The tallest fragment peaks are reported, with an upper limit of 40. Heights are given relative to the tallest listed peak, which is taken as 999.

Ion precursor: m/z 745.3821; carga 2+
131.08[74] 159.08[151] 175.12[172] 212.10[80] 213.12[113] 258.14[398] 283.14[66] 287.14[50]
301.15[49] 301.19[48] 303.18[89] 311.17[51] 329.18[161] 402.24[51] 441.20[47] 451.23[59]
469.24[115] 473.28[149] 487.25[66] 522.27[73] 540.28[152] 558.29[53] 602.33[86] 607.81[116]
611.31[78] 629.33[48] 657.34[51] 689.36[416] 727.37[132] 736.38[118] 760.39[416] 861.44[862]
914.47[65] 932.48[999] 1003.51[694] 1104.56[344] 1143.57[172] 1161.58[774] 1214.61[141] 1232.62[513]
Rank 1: SAVAGTAATASEAVQR
Conf.: 99%
Mods: none
Error: -2.4 ppm
Share of listed intensity explained: 92%
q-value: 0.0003
Neutral mass: 1488.750 Da
Order taken from the database: S1-A2
Peak identities:
a2: 131.08
b2: 159.08
y1: 175.12
b3: 258.14
int. AGTA: 301.15
a4: 301.19
y2: 303.18
b4-H2O: 311.17
b4: 329.18
y3: 402.24
b6-H2O: 469.24
y4: 473.28
b6: 487.25
b7-H2O: 540.28
b7: 558.29
y5: 602.33
y13-H2O++: 607.81
b8-H2O: 611.31
y14-H2O++: 657.34
y6: 689.36
precursor-H2O++: 736.38
y7: 760.39
y8: 861.44
y9-H2O: 914.47
y9: 932.48
y10: 1003.51
y11: 1104.56
y12-H2O: 1143.57
y12: 1161.58
y13-H2O: 1214.61
y13: 1232.62

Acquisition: Species listed for the study: Yarrowia lipolytica and Rhodotorula toruloides. Sample conditions: strain: IFO0880; material: cells; method: label-free data-dependent acquisition, Orbitrap Fusion Lumos. Peptides were generated by digestion with trypsin. Fragment ions were generated by HCD.